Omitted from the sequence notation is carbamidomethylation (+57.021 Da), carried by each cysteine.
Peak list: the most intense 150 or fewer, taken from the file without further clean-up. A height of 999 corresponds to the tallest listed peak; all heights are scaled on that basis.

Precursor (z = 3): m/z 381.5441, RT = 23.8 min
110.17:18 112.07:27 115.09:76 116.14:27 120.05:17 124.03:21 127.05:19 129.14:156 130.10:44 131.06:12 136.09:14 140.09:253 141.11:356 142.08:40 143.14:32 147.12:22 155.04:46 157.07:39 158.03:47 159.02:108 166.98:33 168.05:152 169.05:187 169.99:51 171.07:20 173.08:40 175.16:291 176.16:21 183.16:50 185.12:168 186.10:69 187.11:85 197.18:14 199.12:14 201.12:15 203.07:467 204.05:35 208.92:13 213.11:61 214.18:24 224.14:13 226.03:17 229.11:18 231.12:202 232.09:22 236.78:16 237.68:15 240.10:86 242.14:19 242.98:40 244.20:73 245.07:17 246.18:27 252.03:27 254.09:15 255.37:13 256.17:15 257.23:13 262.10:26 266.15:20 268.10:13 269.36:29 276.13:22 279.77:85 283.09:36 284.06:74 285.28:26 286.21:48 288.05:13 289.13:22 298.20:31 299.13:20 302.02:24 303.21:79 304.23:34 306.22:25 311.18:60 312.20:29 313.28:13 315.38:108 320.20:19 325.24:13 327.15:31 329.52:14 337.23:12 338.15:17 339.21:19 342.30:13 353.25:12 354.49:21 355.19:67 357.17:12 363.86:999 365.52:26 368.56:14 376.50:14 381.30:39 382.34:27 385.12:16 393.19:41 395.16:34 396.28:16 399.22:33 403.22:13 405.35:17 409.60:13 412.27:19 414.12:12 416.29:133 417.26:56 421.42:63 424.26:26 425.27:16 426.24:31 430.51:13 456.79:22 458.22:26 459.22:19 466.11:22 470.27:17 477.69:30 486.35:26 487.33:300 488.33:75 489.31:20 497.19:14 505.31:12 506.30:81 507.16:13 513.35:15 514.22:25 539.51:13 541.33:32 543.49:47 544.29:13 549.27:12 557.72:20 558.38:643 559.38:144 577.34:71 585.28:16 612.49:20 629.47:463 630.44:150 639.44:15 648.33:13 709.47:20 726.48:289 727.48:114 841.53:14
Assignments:
175.16: y1 +R
303.21: y2 +K
416.29: y3 +L
487.33: y4 +A
558.38: y5 +A
279.77: y5²⁺
187.11: y5³⁺
629.47: y6 +A
315.38: y6²⁺
726.48: y7 +P
363.86: y7²⁺
456.79: y9²⁺ +AD
231.12: b2 +TE
514.22: b5 +ADP
213.11: b2-H2O
203.07: a2
488.33: y4+i
559.38: y5+i
630.44: y6+i
727.48: y7+i
Best match: TEADPAAALKR [50%]; or TEADPAAAIKR [50%]
I/L variants: identical fragment masses.
Measured neutral mass: 1141.610 Da

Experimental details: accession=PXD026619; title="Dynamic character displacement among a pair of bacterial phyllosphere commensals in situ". Species listed for the study: Rhizobium sp. Leaf68 and Sphingomonas sp. Leaf257. Enzyme: trypsin. The peptide ions were fragmented by HCD; the mass spectrometer was Orbitrap Fusion. Low-resolution MS/MS; allow 0.5 m/z on fragment masses.